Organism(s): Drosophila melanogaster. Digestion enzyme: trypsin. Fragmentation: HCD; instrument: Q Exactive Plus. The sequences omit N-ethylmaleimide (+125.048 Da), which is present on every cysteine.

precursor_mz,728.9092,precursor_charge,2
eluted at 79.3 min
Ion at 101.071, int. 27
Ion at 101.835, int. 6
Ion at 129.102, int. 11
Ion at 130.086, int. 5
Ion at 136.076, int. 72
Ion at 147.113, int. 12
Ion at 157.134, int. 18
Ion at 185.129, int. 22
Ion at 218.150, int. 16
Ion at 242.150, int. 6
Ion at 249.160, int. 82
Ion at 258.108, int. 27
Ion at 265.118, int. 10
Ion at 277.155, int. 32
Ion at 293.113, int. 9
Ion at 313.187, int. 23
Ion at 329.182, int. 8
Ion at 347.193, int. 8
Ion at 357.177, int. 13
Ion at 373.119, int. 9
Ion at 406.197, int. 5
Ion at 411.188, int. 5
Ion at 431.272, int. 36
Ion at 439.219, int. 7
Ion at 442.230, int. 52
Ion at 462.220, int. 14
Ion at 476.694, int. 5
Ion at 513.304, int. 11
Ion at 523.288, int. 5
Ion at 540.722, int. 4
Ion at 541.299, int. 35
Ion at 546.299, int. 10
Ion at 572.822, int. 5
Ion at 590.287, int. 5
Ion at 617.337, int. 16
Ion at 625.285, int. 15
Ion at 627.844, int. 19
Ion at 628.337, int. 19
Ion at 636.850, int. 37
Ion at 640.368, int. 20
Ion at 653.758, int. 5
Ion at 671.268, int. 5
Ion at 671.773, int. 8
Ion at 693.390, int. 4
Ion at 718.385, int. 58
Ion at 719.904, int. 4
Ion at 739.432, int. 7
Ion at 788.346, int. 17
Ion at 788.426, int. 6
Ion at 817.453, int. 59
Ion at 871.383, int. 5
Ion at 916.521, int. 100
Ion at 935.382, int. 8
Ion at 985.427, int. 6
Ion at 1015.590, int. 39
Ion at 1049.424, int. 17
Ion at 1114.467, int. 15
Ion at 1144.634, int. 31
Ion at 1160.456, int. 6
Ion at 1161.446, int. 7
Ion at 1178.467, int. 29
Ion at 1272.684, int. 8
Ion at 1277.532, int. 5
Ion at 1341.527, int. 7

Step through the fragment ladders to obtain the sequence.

With a charge of 2+, the precursor at m/z 728.9092 amounts to 1455.804 Da as a neutral molecule.

y series, C-terminal end first, starting from the mass of water plus a proton (19.018):
y1 147.113: +128.095 = K
y3 431.272: +284.159 = a gap that may be Q + R (this step gives no order)
y4 546.299: +115.027 = D
y5 617.337: +71.038 = A
y6 718.385: +101.048 = T
y7 817.453: +99.068 = V
y8 916.521: +99.068 = V
y9 1015.590: +99.069 = V
y10 1144.634: +129.044 = E
y11 1272.684: +128.050 = Q
Going from the last y ion to the whole peptide (MH+): 184.13 = a gap that may be A + L/I (this step gives no order)

b ions: N-terminus first, starting mass one proton (1.007):
b2 185.129: +184.122 = a gap that may be A + L/I (this step gives no order)
b3 313.187: +128.058 = Q
b4 442.230: +129.043 = E
b5 541.299: +99.069 = V
b6 640.368: +99.069 = V
b7 739.432: +99.064 = V

Result: [184.122 Da]QEVVVTAD[284.159 Da]K, incomplete where a mass is shown.

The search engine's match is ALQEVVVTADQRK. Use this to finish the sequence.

184.122 = AL (calculated 184.121)
284.159 = QR (calculated 284.160)
Its calculated mass is 1455.805 Da, and the precursor gives 1455.804.

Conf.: 0.99
Fragment assignments:
- 147.113: y1
- 431.272: y3
- 546.299: y4
- 617.337: y5
- 718.385: y6
- 817.453: y7
- 916.521: y8
- 1015.590: y9
- 1144.634: y10
- 572.822: y10²⁺
- 1272.684: y11
- 636.850: y11²⁺
- 693.390: y12²⁺
- 185.129: b2
- 313.187: b3
- 442.230: b4
- 541.299: b5
- 640.368: b6
- 739.432: b7
- 129.102: y1-H2O
- 130.086: y1-NH3
- 627.844: y11-H2O²⁺
- 628.337: y11-NH3²⁺
- 523.288: b5-H2O
- 157.134: a2
- 513.304: a5
- 719.904: p-H2O²⁺
- 242.150: int(LQ)
- 258.108: int(QE)
- 357.177: int(QEV)
- 101.071: Imm-Q
Looks chimeric with: IYENM(ox)YYDEAK/2 at m/z 727.81, with y2 218.150, b2 277.155, y3 347.193, b3 406.197, y4 462.220, y5 625.285, y6 788.346, y7 935.382, y8 1049.424, y9 1178.467, y10 1341.527